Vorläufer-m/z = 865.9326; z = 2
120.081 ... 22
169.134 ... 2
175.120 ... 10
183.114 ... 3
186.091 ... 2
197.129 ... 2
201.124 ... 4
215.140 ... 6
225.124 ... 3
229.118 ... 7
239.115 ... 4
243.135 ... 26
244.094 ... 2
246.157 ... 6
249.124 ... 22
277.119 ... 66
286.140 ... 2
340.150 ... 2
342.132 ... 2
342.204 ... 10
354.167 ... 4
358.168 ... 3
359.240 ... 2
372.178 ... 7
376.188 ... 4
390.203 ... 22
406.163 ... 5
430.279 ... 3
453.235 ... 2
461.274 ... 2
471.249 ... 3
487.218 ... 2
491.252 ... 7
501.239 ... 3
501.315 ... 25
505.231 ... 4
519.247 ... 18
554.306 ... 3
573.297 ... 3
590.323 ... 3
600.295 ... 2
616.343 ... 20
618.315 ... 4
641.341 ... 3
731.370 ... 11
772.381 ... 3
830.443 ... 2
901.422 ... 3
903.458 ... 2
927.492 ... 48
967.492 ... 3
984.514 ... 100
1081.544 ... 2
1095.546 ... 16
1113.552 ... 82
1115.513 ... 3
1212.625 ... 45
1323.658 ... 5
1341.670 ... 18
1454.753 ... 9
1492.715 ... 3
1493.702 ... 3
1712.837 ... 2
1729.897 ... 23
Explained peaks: 120.081 [immonium F], 169.134 [int. PV-CO], 175.120 [y(1)], 197.129 [int. PV], 201.124 [int. EV-CO], 215.140 [int. EL-CO], 225.124 [int. EL-H2O], 229.118 [int. EV], 243.135 [int. EL], 246.157 [y(2)], 249.124 [a(2)], 277.119 [b(2)], 286.140 [int. VEG], 342.204 [int. LEV], 354.167 [int. ELE-H2O], 359.240 [y(3)], 372.178 [int. ELE], 390.203 [b(3)], 430.279 [y(4)], 471.249 [int. ELEV], 491.252 [a(4)], 501.239 [b(4)-H2O], 501.315 [y(5)], 519.247 [b(4)], 590.323 [a(5)], 616.343 [y(6)], 618.315 [b(5)], 731.370 [y(7)], 830.443 [y(8)], 927.492 [y(9)], 967.492 [y(10)-NH3], 984.514 [y(10)], 1095.546 [y(11)-H2O], 1113.552 [y(11)], 1212.625 [y(12)], 1323.658 [y(13)-H2O], 1341.670 [y(13)], 1454.753 [y(14)]
Putative IDs:
1) FELEVEGPVDDAALAR, 0.99
Modified residues: none; Elemental formula: C76H119N19O27; Monoisotopic mass: 1729.8523 Da; Intensity explained: 87%; Cleavages seen: 14 of 15; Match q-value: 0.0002; Protein: Phosphoribosylformylglycinamidine synthase subunit PurS (purS, A0ABY3Z3E5); Taxon: Streptomyces rimosus; Precursor neutral mass: 1729.851 Da

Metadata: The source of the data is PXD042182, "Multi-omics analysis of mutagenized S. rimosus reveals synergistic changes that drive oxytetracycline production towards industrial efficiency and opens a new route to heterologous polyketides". In terms of species, the sample is from Streptomyces rimosus subsp. rimosus. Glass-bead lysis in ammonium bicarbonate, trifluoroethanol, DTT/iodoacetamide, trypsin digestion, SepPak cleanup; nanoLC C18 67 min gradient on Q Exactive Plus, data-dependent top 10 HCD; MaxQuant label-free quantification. Experimental condition: material: cells. The protein sample was treated with trypsin for digestion. These are deconvoluted peaks, so an ion of higher charge, the precursor included, can appear at its 1+ m/z.